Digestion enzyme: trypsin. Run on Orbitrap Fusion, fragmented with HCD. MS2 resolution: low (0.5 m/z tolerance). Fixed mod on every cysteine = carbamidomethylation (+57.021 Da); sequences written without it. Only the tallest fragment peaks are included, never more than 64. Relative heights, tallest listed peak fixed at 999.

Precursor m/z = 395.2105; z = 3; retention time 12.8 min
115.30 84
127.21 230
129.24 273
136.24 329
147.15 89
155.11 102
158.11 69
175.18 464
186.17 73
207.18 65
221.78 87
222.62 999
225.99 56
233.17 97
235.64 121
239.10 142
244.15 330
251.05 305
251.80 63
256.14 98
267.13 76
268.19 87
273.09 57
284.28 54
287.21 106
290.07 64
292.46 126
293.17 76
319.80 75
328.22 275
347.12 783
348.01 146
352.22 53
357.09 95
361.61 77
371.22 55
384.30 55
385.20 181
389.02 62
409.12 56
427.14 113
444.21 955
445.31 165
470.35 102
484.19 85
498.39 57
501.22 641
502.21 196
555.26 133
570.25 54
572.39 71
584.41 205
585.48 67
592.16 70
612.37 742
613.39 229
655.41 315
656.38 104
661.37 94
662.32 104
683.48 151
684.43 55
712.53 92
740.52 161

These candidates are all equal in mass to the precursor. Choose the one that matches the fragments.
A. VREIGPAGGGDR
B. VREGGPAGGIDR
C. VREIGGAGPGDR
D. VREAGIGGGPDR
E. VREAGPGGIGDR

Selected: C, VREIGGAGPGDR.

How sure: 0.99
Annotation:
158.11,y1-NH3
175.18,y1
222.62,y4++
239.10,b2-NH3
251.05,y5++
256.14,b2
273.09,y2-NH3
290.07,y2
347.12,y3
385.20,b3
427.14,y4-NH3
444.21,y4
445.31,y4 isotope
484.19,y5-NH3
498.39,b4
501.22,y5
502.21,y5 isotope
555.26,b5 or y6-NH3
572.39,y6
612.37,b6
613.39,b6 isotope
683.48,b7
684.43,b7 isotope
740.52,b8